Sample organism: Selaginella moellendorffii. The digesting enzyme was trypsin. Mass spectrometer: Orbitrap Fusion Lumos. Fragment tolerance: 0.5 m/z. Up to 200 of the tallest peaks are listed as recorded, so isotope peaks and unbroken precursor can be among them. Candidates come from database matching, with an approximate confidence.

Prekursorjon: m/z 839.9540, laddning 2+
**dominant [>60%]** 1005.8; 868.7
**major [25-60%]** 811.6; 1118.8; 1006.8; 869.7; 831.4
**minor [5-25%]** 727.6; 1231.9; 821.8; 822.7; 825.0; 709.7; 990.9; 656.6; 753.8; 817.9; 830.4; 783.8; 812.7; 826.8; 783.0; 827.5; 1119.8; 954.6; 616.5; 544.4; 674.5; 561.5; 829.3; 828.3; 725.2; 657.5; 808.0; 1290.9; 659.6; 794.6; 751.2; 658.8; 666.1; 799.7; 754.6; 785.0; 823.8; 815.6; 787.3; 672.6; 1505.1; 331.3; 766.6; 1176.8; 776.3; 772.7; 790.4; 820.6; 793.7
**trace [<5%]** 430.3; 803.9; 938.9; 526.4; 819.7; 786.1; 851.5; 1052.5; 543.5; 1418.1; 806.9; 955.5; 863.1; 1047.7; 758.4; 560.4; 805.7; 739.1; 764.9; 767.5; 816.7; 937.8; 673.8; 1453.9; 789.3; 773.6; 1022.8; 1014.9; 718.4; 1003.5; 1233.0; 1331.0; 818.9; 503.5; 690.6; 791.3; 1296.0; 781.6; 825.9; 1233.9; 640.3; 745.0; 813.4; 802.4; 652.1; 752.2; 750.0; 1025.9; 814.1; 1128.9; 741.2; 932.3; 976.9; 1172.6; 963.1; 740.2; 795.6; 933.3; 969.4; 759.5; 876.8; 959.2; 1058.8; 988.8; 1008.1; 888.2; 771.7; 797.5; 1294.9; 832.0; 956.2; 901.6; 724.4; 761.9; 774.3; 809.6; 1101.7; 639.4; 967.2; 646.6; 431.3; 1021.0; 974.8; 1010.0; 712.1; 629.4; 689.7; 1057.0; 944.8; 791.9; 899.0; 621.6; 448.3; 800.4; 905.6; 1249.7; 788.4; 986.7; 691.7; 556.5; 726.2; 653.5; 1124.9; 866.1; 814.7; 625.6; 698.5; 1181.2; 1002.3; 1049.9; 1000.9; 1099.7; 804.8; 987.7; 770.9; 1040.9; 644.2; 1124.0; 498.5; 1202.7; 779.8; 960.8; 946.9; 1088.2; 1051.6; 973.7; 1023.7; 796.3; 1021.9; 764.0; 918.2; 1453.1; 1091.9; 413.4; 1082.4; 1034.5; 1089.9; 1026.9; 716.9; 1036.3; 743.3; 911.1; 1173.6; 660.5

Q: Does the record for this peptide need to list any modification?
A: No modification to report.

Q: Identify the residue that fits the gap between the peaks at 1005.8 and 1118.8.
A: Between the peaks lies a gap of 113.0, matching leucine or isoleucine (L/I), for which the residue mass is 113.1.

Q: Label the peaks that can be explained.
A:
* 556.5 = y5
* 868.7 = y8
* 1005.8 = y9
* 1118.8 = y10
* 1231.9 = y11
* 709.7 = y13++
* 783.0 = y14++
* 448.3 = b4
* 561.5 = b5
* 674.5 = b6
* 811.6 = b7
* 1022.8 = b9
* 1294.9 = b12
* 331.3 = b3-H2O
* 656.6 = b6-H2O
* 794.6 = b7-NH3
* 831.4 = parent-H2O++
* 795.6 = b7-NH3 13C
* 812.7 = b7 13C
* 869.7 = y8 13C
* 1006.8 = y9 13C
* 1023.7 = b9 13C
* 1119.8 = y10 13C
* 1233.0 = y11 13C

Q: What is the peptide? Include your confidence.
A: NFSVLIHPNTGNPLR 99%

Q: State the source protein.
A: 4,5-dioxygenase (SELMODRAFT_6301, D8R144), residues 73 to 87; number of other genes with the same peptide: 1.

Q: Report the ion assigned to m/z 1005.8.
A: That peak, m/z 1005.8, is y9: the last 9 residues (HPNTGNPLR), charge 1+.